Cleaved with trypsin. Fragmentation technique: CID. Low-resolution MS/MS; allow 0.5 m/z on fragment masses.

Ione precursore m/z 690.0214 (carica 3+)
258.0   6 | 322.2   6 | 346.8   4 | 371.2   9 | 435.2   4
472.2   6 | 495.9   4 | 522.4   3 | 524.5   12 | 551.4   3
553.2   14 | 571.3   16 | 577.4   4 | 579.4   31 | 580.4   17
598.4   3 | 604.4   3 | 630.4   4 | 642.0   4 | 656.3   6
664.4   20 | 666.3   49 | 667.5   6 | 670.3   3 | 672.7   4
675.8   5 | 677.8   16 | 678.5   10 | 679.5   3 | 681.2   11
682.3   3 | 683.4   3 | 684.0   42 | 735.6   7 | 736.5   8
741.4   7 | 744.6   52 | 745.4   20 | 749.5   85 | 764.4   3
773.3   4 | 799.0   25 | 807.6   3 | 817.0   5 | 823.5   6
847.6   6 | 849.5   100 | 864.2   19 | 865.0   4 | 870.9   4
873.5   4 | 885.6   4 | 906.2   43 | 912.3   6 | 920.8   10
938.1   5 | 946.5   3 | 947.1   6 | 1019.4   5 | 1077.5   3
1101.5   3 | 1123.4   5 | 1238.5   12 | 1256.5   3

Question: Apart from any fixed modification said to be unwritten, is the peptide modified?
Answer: Nope.

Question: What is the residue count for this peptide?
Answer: 18 amino acid residues.

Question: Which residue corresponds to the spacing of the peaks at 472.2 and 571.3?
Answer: Spacing 99.1 -> valine (V), residue mass 99.1.

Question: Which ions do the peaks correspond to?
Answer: 823.5 = y6, 1101.5 = y8, 551.4 = y8 2+, 664.4 = y10 2+, 749.5 = y12 2+, 799.0 = y13 2+, 849.5 = y14 2+, 906.2 = y15 2+, 258.0 = b3, 371.2 = b4, 472.2 = b5, 571.3 = b6, 741.4 = b8, 847.6 = b15 2+, 553.2 = b6-H2O, 666.3 = b7-H2O, 684.0 = prec-H2O 3+

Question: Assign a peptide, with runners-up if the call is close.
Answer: SGLITVLGPEYDREYLDK
Match confidence: 90%
Also possible: none close

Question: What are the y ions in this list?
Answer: y6, y8, y10, y12, y13, y14 and y15.